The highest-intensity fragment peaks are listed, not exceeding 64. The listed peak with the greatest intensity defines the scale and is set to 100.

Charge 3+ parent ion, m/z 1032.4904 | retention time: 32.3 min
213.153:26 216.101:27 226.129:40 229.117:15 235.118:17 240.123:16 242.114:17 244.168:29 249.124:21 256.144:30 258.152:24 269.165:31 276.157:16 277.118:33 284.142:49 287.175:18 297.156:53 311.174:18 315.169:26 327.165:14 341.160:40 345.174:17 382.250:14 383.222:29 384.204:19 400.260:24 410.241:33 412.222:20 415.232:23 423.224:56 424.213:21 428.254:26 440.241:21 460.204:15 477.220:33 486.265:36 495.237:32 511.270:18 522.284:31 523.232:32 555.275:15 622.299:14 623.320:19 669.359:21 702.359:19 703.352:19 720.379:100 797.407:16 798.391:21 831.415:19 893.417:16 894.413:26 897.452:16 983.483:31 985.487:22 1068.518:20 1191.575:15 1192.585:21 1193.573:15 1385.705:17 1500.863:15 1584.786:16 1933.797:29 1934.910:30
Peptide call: TVLDSGISELMTHM[Oxidation]WFVM[Oxidation]HQPHAGNPK
Conf.: 25%
Competing matches: TVLDSGISELM[Oxidation]THMWFVM[Oxidation]HQPHAGNPK (prob. 20%); TVLDSGISELM[Oxidation]THM[Oxidation]WFVMHQPHAGNPK (prob. 15%)
The peaks do not settle the modification site.
Ion assignments for the first candidate: 244.168 [y2], 415.232 [y4], 486.265 [y5], 623.320 [y6], 720.379 [y7], 985.487 [y9], 703.352 [y7-17], 831.415 [y8-17], 555.275 [b6-18]

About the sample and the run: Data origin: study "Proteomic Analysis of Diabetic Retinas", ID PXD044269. Organism of origin: Mus musculus. Recorded for this sample: strain: C57BL/6J; material: retina; extract: global proteome (no glycan enrichment). The peptides come from proteins digested with trypsin. The instrument was LTQ Orbitrap Velos.